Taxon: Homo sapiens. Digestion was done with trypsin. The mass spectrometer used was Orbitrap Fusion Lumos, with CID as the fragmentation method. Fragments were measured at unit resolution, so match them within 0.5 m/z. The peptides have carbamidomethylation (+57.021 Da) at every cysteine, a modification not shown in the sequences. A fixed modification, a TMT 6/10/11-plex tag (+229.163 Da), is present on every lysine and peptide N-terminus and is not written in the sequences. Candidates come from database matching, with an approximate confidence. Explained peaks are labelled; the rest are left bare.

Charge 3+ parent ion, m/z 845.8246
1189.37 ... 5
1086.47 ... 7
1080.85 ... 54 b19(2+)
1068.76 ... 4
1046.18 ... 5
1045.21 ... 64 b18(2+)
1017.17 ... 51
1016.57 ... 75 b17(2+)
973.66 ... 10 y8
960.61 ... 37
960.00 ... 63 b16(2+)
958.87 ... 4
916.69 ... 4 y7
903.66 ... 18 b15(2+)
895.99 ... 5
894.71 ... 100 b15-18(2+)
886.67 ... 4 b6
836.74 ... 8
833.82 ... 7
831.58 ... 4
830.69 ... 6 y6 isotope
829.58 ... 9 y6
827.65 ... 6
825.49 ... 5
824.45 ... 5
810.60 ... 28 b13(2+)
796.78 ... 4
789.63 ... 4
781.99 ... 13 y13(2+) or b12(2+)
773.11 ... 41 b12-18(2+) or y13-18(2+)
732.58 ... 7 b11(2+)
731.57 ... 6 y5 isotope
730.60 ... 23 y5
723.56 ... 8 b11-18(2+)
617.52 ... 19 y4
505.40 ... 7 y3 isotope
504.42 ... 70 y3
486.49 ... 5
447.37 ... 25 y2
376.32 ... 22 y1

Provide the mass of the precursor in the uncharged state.
The neutral mass is 2534.452 Da, from (m/z − 1.00728) × 3.

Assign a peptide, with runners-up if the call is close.
QACILASIFETVGSVLLGAK
Certainty: 0.99

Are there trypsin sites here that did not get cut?
Missed cleavages: none.

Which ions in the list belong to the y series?
y1, y2, y3, y4, y5, y6, y7 and y8.